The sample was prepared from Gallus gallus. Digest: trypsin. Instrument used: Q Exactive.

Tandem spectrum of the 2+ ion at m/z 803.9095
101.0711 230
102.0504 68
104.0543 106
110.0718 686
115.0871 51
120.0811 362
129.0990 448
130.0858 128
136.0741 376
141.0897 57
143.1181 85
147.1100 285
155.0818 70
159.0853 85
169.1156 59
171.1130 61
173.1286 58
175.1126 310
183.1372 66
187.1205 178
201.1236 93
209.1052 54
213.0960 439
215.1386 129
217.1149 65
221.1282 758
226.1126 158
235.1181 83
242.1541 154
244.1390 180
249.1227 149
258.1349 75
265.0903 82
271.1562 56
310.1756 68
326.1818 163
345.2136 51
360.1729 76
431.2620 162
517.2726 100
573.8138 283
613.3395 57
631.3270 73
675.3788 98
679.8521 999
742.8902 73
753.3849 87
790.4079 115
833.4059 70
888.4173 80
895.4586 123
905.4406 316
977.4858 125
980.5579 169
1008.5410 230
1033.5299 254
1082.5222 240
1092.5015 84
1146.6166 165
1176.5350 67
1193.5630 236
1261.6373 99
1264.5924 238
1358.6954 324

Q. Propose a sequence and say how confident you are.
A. TFPDLKDDMLGNLK [0.99]

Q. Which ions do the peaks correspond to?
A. y12^2 at 679.8521; a2 at 221.1282; Imm-F at 120.0811; y12 at 1358.6954; y8 at 905.4406; y1 at 147.1100; y10^2 at 573.8138; y9 at 1033.5299; y10 at 1146.6166; y4 at 431.2620; b2 at 249.1227; y1-NH3 at 130.0858; y7 at 790.4079; Imm-M at 104.0543; y9^2 at 517.2726; y11 at 1261.6373; y6 at 675.3788; y13^2 at 753.3849; internal LG-CO at 143.1181; y8-NH3 at 888.4173; y11^2 at 631.3270; internal LG at 171.1130